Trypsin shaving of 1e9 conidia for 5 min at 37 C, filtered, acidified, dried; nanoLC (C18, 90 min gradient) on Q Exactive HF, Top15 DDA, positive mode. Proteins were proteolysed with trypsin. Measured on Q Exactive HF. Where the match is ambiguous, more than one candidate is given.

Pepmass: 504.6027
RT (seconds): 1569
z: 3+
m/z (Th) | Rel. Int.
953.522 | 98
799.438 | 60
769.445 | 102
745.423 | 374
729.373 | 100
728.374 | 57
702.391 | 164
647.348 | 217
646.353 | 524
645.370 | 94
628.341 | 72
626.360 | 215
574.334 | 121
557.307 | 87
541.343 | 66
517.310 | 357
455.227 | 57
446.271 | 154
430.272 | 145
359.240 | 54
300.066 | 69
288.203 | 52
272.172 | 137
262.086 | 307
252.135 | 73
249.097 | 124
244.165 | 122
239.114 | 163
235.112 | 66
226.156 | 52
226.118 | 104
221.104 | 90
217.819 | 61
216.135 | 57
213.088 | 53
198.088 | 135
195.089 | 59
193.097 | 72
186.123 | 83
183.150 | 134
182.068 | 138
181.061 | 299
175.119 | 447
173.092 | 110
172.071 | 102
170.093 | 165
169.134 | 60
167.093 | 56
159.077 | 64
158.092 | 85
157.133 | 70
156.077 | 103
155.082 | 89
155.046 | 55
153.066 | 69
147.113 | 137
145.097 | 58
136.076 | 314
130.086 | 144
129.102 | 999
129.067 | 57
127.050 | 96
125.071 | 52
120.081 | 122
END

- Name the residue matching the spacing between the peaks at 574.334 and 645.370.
  The step is 71.036; alanine (A) has residue mass 71.037 and matches it.

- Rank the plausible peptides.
  GNGTKTPGPGAQSALR, 99%

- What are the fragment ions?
  155.046	b2-17
158.092	y1-17
172.071	b2
175.119	y1
221.104	b5-17^2+
288.203	y2
359.240	y3
446.271	y4
557.307	y5-17
574.334	y5
628.341	y6-17
645.370	y6
702.391	y7
799.438	y8
953.522	y10